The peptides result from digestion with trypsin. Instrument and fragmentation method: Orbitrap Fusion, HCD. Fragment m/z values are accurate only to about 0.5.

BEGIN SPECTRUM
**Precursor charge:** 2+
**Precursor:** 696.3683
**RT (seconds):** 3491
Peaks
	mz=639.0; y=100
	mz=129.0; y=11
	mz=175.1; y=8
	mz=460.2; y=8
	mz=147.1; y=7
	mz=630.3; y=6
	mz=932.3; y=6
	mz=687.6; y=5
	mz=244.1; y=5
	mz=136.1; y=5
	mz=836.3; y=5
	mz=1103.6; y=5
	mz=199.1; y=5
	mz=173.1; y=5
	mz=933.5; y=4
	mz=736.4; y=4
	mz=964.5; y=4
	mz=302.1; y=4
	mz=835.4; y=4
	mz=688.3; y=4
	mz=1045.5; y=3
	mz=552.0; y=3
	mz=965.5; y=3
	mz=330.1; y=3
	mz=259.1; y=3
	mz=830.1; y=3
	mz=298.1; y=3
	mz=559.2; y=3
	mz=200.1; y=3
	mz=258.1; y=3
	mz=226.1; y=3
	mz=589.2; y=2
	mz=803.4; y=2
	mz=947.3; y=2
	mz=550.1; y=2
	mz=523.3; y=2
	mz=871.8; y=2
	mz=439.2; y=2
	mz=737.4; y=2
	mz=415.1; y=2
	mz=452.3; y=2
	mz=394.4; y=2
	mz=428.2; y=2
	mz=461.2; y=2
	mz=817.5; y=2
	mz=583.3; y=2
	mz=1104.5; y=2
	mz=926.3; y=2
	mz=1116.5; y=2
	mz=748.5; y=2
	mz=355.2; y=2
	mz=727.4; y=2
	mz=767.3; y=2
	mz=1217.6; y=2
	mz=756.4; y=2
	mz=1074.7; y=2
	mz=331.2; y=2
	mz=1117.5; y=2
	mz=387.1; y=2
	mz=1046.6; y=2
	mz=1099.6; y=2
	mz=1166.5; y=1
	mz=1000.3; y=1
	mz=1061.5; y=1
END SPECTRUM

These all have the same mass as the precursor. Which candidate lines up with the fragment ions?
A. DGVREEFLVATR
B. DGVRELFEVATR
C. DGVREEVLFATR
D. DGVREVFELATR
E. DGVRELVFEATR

Choice D (DGVREVFELATR).

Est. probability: 99%
Ions assigned:
ion	m/z
b2	173.1
y1	175.1
a3	244.1
y2-H2O	258.1
y2-NH3	259.1
y3-NH3	330.1
b4	428.2
y4	460.2
y4+i	461.2
y5	589.2
y11(2+)	639.0
y6	736.4
y6+i	737.4
b7	803.4
y7-H2O	817.5
y7	835.4
b8	932.3
y8	964.5
y8+i	965.5
b9	1045.5
b9+i	1046.6
y9-NH3	1103.6
y9-NH3+i	1104.5
b10	1116.5
b11	1217.6